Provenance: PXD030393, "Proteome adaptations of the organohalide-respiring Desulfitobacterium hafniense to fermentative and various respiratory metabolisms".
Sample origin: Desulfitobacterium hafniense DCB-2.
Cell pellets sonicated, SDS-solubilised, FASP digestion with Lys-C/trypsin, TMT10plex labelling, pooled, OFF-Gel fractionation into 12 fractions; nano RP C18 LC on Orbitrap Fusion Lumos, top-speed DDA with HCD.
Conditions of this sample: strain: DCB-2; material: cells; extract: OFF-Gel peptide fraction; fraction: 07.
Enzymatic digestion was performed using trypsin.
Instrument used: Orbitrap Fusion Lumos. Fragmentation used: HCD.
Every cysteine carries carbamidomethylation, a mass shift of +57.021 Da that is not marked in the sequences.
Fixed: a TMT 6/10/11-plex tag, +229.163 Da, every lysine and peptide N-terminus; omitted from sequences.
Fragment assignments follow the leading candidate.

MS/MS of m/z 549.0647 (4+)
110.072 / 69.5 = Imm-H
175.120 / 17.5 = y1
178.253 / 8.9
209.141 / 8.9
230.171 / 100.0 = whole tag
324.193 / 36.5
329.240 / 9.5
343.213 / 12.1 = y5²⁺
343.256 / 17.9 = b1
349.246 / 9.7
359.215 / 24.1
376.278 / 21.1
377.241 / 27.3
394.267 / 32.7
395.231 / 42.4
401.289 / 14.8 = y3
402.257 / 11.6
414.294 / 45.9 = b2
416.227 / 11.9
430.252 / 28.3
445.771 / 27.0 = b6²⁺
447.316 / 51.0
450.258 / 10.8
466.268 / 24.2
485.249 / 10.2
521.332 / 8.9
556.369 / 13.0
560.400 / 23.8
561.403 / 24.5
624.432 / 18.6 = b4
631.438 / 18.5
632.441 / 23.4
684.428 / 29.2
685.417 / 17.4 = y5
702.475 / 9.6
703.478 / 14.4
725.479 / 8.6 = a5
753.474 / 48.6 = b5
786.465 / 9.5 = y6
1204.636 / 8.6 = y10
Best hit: LAPLEHVTDTTTHFILR - 99%
Modified residues: only the fixed ones
Elemental formula: C97[13C]4H162N25[15N]O28
Precursor mass error: +6.4 ppm
Intensity explained: 44%
Bonds covered: 10 of 16
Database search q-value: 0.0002